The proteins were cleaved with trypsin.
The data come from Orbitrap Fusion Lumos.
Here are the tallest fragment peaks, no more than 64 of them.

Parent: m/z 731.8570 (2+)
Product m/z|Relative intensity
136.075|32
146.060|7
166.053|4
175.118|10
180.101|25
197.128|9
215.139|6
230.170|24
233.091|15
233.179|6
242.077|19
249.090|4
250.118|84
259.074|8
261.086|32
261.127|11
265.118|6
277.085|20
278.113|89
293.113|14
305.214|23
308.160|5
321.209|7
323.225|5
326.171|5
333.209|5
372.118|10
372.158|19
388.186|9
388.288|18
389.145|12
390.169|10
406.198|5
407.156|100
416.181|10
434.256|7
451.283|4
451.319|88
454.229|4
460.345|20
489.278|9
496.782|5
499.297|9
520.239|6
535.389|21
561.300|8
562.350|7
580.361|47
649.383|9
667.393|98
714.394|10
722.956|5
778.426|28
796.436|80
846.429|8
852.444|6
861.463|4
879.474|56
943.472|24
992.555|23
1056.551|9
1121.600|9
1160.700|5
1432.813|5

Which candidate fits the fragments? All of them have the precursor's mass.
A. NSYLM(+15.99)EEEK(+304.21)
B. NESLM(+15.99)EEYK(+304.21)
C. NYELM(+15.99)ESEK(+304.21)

Result: C, NYELM(+15.99)ESEK(+304.21). Number of matched b and y ions: 2 for A, 1 for B and 9 for C.

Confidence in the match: 0.99
Annotation: 136.075 imm. Y, 249.090 int M(+15.99)E-CO, 250.118 a2, 259.074 int M(+15.99)E-H2O, 261.086 b2-NH3, 261.127 int LM(+15.99), 265.118 int YE-CO, 277.085 int M(+15.99)E, 278.113 b2, 293.113 int YE, 305.214 tag ion, 372.158 int ELM(+15.99)-H2O, 388.186 int YEL-H2O, 389.145 b3-H2O, 390.169 int ELM(+15.99), 406.198 int YEL, 407.156 b3, 451.319 y1, 520.239 b4, 562.350 y2-H2O, 580.361 y2, 649.383 y3-H2O, 667.393 y3, 778.426 y4-H2O, 796.436 y4, 879.474 y5-CH4SO, 943.472 y5, 992.555 y6-CH4SO, 1056.551 y6, 1121.600 y7-CH4SO